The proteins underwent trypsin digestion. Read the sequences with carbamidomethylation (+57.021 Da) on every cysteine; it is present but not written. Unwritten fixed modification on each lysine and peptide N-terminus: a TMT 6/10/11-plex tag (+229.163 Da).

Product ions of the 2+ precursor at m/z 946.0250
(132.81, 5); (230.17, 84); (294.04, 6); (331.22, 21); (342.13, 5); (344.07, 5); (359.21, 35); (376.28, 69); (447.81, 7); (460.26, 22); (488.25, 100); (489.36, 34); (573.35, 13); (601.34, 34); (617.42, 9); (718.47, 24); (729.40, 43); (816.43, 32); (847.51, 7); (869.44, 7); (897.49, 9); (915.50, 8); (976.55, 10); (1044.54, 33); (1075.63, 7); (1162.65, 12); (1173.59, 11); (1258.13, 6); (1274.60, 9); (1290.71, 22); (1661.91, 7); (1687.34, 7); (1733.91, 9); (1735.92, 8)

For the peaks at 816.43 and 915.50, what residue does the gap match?
The gap amounts to 99.07; the matching residue is valine (V) at residue mass 99.07.

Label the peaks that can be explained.
376.28 y(1) | 489.36 y(2) | 617.42 y(3) | 718.47 y(4) | 847.51 y(5) | 976.55 y(6) | 1075.63 y(7) | 1162.65 y(8) | 1290.71 y(9) | 359.21 b(1) | 488.25 b(2) | 601.34 b(3) | 729.40 b(4) | 816.43 b(5) | 915.50 b(6) | 1044.54 b(7) | 1173.59 b(8) | 897.49 b(6)-18 | 331.22 a(1) | 460.26 a(2) | 573.35 a(3) | 230.17 cleaved tag

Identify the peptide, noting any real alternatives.
EEIQSVEETQIK
Probability correct: 99%
Alternatives: none

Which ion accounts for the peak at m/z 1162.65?
m/z 1162.65 is labelled y(8), which refers to the last 8 residues (SVEETQIK), charge 1+.